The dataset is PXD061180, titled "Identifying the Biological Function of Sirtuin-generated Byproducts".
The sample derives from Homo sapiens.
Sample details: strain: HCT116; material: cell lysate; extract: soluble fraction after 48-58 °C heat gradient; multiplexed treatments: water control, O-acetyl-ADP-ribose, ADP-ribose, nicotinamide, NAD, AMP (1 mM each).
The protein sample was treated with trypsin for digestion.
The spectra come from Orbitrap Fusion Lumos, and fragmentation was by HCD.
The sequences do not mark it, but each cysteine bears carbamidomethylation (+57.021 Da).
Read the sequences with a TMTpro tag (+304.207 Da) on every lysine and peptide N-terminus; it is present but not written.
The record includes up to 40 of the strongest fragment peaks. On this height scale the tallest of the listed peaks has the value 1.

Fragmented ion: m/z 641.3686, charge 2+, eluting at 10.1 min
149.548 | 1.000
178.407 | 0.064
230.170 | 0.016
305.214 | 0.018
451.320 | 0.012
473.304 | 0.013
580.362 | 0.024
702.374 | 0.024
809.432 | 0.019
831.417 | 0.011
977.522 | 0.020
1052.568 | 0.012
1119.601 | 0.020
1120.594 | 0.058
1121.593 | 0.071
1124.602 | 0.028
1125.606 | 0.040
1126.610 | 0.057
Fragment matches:
451.320: y1
580.362: y2
809.432: y5
473.304: b2
702.374: b5
831.417: b6
305.214: intact tag
Ranking:
1. PAGGDEK 45%
2. another sequence or form 55%